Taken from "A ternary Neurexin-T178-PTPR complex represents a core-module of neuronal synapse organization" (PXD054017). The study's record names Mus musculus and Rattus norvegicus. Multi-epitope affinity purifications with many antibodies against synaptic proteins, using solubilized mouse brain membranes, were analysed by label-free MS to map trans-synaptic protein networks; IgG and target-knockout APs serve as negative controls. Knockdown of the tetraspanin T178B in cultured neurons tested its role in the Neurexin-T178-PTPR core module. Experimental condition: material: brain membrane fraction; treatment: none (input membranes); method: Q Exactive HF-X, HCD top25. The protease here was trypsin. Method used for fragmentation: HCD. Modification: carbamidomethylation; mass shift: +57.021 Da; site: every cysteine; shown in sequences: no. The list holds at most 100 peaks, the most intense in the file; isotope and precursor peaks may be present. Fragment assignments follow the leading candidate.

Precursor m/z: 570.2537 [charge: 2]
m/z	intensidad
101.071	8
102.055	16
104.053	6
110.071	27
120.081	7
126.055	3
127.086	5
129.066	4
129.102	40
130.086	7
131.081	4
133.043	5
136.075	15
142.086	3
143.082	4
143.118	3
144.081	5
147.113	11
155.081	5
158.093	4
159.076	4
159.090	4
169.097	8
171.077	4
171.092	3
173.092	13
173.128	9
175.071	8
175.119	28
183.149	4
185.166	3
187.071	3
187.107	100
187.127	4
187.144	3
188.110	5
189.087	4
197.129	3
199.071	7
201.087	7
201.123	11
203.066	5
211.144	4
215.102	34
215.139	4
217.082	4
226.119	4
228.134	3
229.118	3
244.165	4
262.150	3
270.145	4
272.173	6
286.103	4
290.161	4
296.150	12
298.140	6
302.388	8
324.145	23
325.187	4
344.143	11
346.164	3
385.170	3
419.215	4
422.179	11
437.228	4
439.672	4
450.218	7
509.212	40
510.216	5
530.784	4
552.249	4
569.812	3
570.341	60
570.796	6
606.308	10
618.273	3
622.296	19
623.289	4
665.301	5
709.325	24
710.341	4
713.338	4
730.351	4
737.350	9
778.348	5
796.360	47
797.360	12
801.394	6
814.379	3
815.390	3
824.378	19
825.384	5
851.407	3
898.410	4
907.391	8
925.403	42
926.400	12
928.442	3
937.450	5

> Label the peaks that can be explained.
a2 (187.107), y7 (796.360), y8 (925.403), y4 (509.212), b2 (215.102), y1 (175.119), y6 (709.325), y5 (622.296), imm E (102.055), y8 13C (926.400), y7 13C (797.360), int(SL) (201.123), b3 (344.143), y3 (422.179), int(SL-CO) (173.128), y8-H2O (907.391), int(SS) (175.071), int(ES-H2O) (199.071), y4 13C (510.216), a2 13C (188.110), imm C(cam) (133.043), y7-H2O (778.348), int(ES) (217.082), y6 13C (710.341), y1-NH3 (158.093), int(ES-CO) (189.087), y5 13C (623.289), int(VE) (229.118), y6-H2O²⁺ (346.164)

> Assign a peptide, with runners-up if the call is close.
DVESSLSSCR, high, 99%

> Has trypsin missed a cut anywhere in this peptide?
There are none.

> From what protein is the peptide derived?
Phospholipid-transporting ATPase ABCA1 (Abca1, P41233, Mus musculus), residues 1134 to 1143; the same sequence is also encoded elsewhere (other genes: 1).